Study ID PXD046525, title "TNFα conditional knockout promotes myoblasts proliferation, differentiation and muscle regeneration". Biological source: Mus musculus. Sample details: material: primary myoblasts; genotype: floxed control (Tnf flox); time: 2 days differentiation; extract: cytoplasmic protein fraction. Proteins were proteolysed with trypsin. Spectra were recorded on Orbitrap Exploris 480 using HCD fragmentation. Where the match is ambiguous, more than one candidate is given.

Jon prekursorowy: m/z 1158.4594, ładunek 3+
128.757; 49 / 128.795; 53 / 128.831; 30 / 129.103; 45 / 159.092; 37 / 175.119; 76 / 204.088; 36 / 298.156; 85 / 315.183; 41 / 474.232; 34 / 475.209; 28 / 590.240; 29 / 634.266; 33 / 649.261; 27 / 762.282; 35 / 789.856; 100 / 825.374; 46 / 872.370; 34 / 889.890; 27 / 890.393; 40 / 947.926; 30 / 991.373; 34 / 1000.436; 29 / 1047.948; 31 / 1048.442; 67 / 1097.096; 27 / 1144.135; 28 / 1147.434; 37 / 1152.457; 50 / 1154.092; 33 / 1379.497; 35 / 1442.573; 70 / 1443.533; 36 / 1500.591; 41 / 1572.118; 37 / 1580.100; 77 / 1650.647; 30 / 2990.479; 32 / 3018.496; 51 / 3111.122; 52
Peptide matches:
- WKC(cam)DGDNDC(cam)LDNSDEAPALC(cam)HQHTC(cam)PSDR: confident, 99%
Elemental formula: C137H205N45O54S4
Calculated monoisotopic mass: 3472.3561 Da
Explained intensity: 65%
Protein: Prolow-density lipoprotein receptor-related protein 1 (Lrp1, Q91ZX7)
Position in protein: 872-900
Taxon: Mus musculus
Observed mass: 3472.356 Da
Peak annotations:
| m/z | ion |
|---|---|
| 159.092 | imm(W) |
| 175.119 | y1 |
| 298.156 | b2-17 |
| 315.183 | b2 |
| 474.232 | y4 |
| 475.209 | b3 |
| 590.240 | b4 |
| 634.266 | y5 |
| 649.261 | y10(2+) |
| 762.282 | b6 |
| 789.856 | y13(2+) |
| 825.374 | y14(2+) |
| 872.370 | y7 |
| 889.890 | y15(2+) |
| 890.393 | y15(2+) M+1 |
| 991.373 | b8 |
| 1000.436 | y8 |
| 1047.948 | y18(2+) |
| 1048.442 | y18(2+) M+1 |
| 1152.457 | p-18(3+) |
| 1379.497 | b11 |
| 1442.573 | y25(2+) |
| 1500.591 | b25(2+) |
| 1580.100 | y27(2+) |